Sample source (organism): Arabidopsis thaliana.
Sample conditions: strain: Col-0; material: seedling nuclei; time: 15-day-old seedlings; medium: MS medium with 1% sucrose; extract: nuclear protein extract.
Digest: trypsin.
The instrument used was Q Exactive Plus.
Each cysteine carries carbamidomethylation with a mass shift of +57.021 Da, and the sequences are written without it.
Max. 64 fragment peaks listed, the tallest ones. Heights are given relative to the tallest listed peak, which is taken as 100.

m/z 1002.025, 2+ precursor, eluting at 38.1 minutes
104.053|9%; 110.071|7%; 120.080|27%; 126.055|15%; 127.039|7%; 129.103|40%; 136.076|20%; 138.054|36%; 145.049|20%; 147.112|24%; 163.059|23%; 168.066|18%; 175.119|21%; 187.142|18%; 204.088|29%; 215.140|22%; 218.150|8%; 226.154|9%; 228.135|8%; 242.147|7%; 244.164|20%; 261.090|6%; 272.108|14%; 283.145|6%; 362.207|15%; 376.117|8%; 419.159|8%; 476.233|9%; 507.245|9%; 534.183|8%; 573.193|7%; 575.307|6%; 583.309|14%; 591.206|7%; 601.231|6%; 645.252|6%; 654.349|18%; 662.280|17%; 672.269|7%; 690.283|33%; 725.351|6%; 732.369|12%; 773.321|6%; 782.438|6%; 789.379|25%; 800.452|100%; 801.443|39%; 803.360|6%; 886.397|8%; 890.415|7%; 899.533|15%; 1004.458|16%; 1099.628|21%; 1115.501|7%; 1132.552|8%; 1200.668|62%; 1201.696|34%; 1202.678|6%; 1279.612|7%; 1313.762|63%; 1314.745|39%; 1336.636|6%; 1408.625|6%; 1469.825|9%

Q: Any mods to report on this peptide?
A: The answer is yes: deamidation on N5.

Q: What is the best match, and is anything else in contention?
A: ASMEN(deam)GVLTVTVPKVEEAK (confidence 99%)

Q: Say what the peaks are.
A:
147.112  y1
218.150  y2
476.233  y4
575.307  y5
800.452  y7
899.533  y8
1099.628  y10
1200.668  y11
1313.762  y12
419.159  b4
534.183  b5
591.206  b6
690.283  b7
803.360  b8
129.103  y1-18
782.438  y7-18
272.108  b3-18
573.193  b6-18
672.269  b7-18
886.397  b9-18
662.280  a7
376.117  internal-MEN(deam)
583.309  internal-PKVEE
654.349  internal-PKVEEA
104.053  immonium M

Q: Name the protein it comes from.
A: 17.8 kDa class I heat shock protein (HSP17.8, Q9LNW0), residues 127 to 145.

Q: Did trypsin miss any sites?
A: Missed cleavage count: 1; located after K14.

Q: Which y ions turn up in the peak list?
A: y1, y2, y4, y5, y7, y8, y10, y11 and y12.